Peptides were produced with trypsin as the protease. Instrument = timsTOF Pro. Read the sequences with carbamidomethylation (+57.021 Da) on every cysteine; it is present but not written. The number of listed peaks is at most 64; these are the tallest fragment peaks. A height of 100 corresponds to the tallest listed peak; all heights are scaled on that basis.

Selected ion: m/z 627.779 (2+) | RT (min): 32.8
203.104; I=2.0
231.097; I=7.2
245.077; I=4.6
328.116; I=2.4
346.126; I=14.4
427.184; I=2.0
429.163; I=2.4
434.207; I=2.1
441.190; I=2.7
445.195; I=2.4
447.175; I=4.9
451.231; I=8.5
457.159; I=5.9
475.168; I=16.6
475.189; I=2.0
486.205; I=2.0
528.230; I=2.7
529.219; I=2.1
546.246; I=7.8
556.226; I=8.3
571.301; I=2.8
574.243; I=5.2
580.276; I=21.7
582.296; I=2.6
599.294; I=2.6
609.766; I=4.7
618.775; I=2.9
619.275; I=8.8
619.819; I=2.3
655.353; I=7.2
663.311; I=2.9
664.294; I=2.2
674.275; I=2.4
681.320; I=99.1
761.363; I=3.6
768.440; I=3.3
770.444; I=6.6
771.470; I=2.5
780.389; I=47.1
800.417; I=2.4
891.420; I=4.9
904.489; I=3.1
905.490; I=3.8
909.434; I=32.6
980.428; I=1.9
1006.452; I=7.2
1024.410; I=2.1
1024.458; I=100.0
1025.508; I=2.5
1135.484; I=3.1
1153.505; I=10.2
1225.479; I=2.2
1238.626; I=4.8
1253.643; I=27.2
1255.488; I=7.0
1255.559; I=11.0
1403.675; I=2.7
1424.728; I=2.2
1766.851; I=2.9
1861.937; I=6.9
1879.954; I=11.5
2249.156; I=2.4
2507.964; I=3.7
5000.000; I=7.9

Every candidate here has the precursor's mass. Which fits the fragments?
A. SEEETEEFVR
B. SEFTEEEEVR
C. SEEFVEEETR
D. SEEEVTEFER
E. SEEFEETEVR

Option D. The matched b and y ions number 4 for A, 1 for B, 2 for C, 8 for D and 2 for E.

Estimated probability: 0.99
Fragment assignments:
  681.32 y5
  780.39 y6
  909.43 y7
  580.28 y4
  475.17 b4
  346.13 b3
  451.23 y3
  556.23 b5-H2O
  546.25 a5
  231.10 TE internal
  457.16 b4-H2O
  574.24 b5
  447.18 a4
  891.42 y7-H2O
  618.78 precursor-H2O(2+)
  663.31 y5-H2O
  328.12 b3-H2O
  664.29 y5-NH3
  434.21 y3-NH3
  203.10 TE-CO internal